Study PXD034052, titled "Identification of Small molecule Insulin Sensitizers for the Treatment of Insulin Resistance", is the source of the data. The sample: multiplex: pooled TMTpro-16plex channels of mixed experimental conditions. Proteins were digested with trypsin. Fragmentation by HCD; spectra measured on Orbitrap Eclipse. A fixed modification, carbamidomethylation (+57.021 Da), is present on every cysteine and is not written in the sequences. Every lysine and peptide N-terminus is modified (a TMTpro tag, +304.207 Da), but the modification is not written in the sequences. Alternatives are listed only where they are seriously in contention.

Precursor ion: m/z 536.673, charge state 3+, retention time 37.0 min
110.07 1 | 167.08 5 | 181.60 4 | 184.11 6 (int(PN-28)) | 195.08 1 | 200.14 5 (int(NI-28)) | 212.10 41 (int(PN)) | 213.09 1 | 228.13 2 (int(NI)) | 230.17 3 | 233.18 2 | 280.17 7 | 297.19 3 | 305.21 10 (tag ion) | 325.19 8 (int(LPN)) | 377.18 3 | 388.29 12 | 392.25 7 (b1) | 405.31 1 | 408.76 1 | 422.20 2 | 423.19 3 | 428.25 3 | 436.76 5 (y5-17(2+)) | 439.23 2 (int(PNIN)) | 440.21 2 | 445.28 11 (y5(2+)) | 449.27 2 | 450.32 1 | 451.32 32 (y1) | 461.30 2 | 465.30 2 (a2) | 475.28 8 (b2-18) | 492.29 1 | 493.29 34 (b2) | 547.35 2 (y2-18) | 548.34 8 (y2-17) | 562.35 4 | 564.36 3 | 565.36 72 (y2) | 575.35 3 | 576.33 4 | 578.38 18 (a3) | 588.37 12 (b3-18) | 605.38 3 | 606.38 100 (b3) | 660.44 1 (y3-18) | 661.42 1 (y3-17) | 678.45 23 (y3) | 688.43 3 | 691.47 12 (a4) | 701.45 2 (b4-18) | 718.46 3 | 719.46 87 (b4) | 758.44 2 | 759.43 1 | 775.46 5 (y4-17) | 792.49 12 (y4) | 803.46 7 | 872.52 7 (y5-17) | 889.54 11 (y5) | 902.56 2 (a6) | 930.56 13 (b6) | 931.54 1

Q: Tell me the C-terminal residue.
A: K (lysine).

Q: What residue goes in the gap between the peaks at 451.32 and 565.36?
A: gap=114.04; residue=asparagine (N); residue mass=114.04

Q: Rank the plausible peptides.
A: STLLPNINK (99%)

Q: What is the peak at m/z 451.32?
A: The peak at m/z 451.32 belongs to y1, i.e. the last residue (K), charge 1+.

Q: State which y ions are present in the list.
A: y1, y2, y3, y4 and y5.

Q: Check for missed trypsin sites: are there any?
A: Missed cleavages: none.

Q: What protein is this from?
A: Ectonucleotide pyrophosphatase/phosphodiesterase family member 3 (Enpp3, Q6DYE8), residues 178 to 186.